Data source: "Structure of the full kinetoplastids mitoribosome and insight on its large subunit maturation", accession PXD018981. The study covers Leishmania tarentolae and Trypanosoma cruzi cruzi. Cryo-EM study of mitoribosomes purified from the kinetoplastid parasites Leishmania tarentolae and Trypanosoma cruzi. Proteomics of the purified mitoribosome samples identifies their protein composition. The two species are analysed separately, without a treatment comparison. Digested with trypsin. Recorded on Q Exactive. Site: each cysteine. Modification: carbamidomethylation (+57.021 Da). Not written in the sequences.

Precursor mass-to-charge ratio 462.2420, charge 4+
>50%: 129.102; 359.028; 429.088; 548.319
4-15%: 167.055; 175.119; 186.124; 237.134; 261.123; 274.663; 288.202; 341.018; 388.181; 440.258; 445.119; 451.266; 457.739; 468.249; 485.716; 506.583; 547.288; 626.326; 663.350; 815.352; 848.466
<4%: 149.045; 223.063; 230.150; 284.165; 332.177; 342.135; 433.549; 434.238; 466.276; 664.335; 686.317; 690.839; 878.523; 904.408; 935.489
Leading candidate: TKVHEGTGTSGKDPYLR
Chance of being right: 99%
Calculated mass: 1844.9381 Da
Intensity explained: 38%
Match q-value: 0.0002
Precursor neutral mass: 1844.939 Da
Order not fixed by the main ion series: T1-K2, G6-T7, G8-T9, G11-K12
Annotated peaks: {"y1": 175.119, "b2": 230.150, "y4(2+)": 274.663, "y2": 288.202, "y5(2+)": 332.177, "int(SGKD)": 388.181, "b13(3+)": 433.549, "y3-17": 434.238, "y3": 451.266, "prec-18(4+)": 457.739, "b4": 466.276, "y8(2+)": 468.249, "y14(3+)": 506.583, "y10(2+)": 547.288, "y4": 548.319, "y12(2+)": 626.326, "y5": 663.350, "y13(2+)": 690.839, "y7": 848.466, "y8": 935.489}